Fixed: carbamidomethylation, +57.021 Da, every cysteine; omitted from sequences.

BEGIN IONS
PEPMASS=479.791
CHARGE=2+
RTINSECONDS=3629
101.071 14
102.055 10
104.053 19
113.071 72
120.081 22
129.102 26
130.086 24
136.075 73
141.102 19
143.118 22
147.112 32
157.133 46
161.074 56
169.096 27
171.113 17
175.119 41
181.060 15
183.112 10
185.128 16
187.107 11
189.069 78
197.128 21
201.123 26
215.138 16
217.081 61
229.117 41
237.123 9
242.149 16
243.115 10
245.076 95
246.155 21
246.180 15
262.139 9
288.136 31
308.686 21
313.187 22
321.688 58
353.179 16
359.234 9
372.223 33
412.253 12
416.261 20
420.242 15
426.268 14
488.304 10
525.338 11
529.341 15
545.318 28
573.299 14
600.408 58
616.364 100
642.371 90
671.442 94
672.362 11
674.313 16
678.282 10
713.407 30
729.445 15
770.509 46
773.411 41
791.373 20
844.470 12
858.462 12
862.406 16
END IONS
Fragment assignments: 104.053 is M immonium | 129.102 is y1-H2O | 130.086 is y1-NH3 | 147.112 is y1 | 161.074 is a2 | 189.069 is b2 | 242.149 is int(GAI) | 246.180 is y2 | 288.136 is b3 | 313.187 is int(AGAI) | 600.408 is y6 | 671.442 is y7 | 770.509 is y8
Top candidate: GMVAGAIIVK, secure
Mods: none; Formula: C43H79N11O11S; Calculated monoisotopic mass: 957.5681 Da; Intensity explained: 27%; Bond coverage: 5 of 9; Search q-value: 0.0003; Protein's organism: Marchantia polymorpha; Measured neutral mass: 957.567 Da
Further peaks fit a co-eluting peptide: LDIPVSSVK/2 at m/z 479.28, with 229.117 is b2 | 420.242 is y4 | 616.364 is y6 | 729.445 is y7 | 844.470 is y8

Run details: The sample material stems from Marchantia polymorpha. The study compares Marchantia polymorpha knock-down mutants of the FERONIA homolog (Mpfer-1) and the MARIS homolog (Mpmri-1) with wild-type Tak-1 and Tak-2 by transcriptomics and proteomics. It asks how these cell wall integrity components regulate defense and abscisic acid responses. Conditions of this sample: run type: fraction series; material: thallus with rhizoids; pooled conditions: Tak-1, Tak-2, Mpfer-1, Mpmri-1; extract: strong cation exchange fractionation; fraction: SCX fraction 5. Protease used: trypsin. Spectra from Q Exactive Plus, fragmentation method HCD.